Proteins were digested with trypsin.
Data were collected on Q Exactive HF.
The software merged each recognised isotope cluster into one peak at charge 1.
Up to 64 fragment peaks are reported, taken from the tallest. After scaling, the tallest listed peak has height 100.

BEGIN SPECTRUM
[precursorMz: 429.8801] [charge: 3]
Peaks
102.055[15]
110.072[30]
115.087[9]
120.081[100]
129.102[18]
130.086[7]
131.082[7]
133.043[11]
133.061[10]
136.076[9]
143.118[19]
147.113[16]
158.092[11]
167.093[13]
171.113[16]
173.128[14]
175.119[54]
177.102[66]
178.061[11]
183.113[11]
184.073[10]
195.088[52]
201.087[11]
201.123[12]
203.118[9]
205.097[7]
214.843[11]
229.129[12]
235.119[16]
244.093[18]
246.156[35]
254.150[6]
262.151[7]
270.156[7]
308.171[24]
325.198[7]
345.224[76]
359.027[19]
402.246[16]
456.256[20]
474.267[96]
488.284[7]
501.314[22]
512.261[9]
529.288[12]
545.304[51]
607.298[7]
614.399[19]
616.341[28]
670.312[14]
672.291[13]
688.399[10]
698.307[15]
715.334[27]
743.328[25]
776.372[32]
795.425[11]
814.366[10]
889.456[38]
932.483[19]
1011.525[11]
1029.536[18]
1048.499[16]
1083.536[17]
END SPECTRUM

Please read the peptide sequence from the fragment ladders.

Precursor: m/z 429.8801; charge: 3+; neutral mass: 1286.618 Da.

y ladder, starting at 19.018 for water plus a proton, read from the C-terminus:
y1 175.119: +156.101 = R
y2 246.156: +71.037 = A
y3 345.224: +99.068 = V
y4 474.267: +129.043 = E
y5 545.304: +71.037 = A
y6 616.341: +71.037 = A
y7 776.372: +160.031 = C(+57.02)
y8 889.456: +113.084 = L/I
y10 1083.536: +194.080 = tentatively G + H, order unknown
End of the y ladder to MH+: 204.09 = tentatively F + G, order unknown

The b ions, taken from the N-terminus, build up from a proton (1.007):
b2 205.097: +204.090 = tentatively F + G, order unknown
b(n) 512.261: +307.164 = unidentified residues
b(n) 672.291: +160.030 = C(+57.02)
b(n) 743.328: +71.037 = A
b(n) 814.366: +71.038 = A

What the steps support is {204.090}{194.080}LC(cam)AAEVAR; they leave the rest open. I and L are not distinguished.

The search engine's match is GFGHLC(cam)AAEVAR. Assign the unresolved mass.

GF weighs 204.090, for the gap of 204.090.
GH weighs 194.080, for the gap of 194.080.
Its calculated mass is 1286.619 Da, and the precursor gives 1286.618.

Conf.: firm
Fragment ions: 102.055 [immonium E], 110.072 [immonium H], 120.081 [immonium F], 133.043 [immonium C(cam)], 143.118 [internal VA-CO], 158.092 [y1-NH3], 167.093 [internal GH-CO], 171.113 [internal VA], 175.119 [y1], 177.102 [a2], 195.088 [internal GH], 201.087 [internal AE], 205.097 [b2], 229.129 [y2-NH3], 246.156 [y2], 308.171 [internal GHL], 345.224 [y3], 456.256 [y4-H2O], 474.267 [y4], 512.261 [b5], 545.304 [y5], 607.298 [y11-NH3²⁺], 616.341 [y6], 672.291 [b6], 715.334 [a7], 743.328 [b7], 776.372 [y7], 814.366 [b8], 889.456 [y8], 1083.536 [y10]